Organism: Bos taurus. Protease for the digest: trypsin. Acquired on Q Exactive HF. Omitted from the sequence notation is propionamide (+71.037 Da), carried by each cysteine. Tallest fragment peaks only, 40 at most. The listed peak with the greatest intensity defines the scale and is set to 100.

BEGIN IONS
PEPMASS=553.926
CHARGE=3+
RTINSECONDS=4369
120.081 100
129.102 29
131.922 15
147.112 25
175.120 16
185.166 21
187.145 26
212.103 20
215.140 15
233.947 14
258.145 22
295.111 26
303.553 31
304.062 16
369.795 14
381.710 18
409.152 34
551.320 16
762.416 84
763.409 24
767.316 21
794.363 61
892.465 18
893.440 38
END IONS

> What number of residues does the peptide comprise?
A total of 13 residues.

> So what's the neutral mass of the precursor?
It is 1658.756 Da, since (m/z − 1.00728) × 3 gives that value.

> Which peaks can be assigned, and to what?
- Imm-F, 120.08
- y1-18, 129.10
- y1, 147.11
- internal-NP, 212.10
- y2-17, 258.15
- b2, 295.11
- y6^2, 381.71
- b3, 409.15
- y4, 551.32
- y6, 762.42
- b6, 767.32

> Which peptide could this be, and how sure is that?
FM[Oxidation]NPFNMPNLYQK - near certain, 99%

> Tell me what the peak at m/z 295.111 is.
m/z 295.111, ion b2, the first 2 residues (FM), charge 1+.

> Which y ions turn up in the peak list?
y1, y4 and y6.

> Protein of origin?
Stress-induced-phosphoprotein 1 (STIP1, Q3ZBZ8), residues 124 to 136; number of other genes with the same peptide: 1.